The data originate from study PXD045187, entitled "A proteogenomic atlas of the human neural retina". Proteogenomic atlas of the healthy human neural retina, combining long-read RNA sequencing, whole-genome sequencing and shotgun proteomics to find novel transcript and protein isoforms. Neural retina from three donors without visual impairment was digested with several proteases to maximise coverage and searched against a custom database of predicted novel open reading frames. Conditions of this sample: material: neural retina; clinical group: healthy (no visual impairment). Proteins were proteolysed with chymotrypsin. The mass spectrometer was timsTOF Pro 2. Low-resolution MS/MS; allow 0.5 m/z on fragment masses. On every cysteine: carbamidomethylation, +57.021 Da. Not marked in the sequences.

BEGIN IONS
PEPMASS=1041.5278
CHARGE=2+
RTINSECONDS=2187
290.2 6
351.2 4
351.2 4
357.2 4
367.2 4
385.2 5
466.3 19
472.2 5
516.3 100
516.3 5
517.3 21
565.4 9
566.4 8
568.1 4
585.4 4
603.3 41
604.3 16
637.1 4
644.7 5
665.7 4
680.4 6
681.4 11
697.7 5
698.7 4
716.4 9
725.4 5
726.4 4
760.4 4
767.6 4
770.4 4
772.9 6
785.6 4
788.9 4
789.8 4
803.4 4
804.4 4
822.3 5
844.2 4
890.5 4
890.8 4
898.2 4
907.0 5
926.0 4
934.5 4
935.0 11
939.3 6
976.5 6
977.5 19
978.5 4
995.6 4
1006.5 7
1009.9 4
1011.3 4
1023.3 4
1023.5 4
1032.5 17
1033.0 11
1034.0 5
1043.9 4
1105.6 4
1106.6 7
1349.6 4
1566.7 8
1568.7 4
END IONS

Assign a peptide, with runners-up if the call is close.
TLPPGVDPTQVSSSLSPEGTL
ID confidence: 99%

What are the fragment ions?
y3 290.2, b5 466.3, y5 516.3, b6 565.4, y6 603.3, y6 iso1 604.3, b7 680.4, y7 716.4, y8 803.4, y9 890.5, y10 977.5, y10 iso1 978.5, b10 1006.5, parent-H2O++ 1032.5, b11 1105.6, b14-NH3 1349.6, b16 1566.7

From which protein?
Heat shock protein beta-1 (HSPB1, P04792), residues 143 to 163.

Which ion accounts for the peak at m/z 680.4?
m/z 680.4, ion b7, the first 7 residues (TLPPGVD), charge 1+.

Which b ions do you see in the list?
b5, b6, b7, b10, b11 and b16.

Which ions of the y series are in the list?
y3, y5, y6, y7, y8, y9 and y10.